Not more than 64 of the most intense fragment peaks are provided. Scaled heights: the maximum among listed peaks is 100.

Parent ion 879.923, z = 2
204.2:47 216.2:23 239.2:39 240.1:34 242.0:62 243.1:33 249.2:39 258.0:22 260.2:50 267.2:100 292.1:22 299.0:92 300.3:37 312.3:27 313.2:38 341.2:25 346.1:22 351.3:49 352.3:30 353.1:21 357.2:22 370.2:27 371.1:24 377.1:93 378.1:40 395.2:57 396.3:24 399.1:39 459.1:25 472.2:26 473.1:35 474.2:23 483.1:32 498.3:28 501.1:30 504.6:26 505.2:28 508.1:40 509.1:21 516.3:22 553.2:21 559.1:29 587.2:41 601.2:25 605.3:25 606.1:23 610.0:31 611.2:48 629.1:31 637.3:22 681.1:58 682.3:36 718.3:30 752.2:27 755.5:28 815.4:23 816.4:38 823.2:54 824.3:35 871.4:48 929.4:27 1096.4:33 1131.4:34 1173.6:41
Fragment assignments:
204.2	y2 +GK
351.3	y3 +F
553.2	y5 +SD
681.1	y7 +AG
752.2	y8 +A
267.2	b2 +HE
395.2	b3 +Q
508.1	b4 +L
637.3	b5 +E
239.2	a2
377.1	b3-H2O or y8^2
823.2	y9 or b7
Putative peptide: HEQLEADIAAAGSDFGK (0.99)
Backbone bonds with an ion: 9 of 16 | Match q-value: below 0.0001 | Source protein: Uncharacterized ABC transporter ATP-binding protein YfmR (yfmR, O06476) | Precursor neutral mass: 1757.831 Da | Residues whose order the peaks leave open: H1-E2, A6-A9, A11-G12, S13-D14, G16-K17

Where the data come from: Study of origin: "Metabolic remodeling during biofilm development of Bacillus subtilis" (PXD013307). Origin (species): Bacillus subtilis subsp. subtilis NCIB 3610 = ATCC 6051 = DSM 10. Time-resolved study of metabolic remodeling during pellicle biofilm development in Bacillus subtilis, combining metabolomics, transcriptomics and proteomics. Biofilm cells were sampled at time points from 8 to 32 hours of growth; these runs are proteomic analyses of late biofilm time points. Experimental condition: strain: NCIB 3610; material: pellicle biofilm cells; time: 32 h. Proteins were proteolysed with trypsin. Fragmentation used: HCD. Fragment m/z values are accurate only to about 0.5.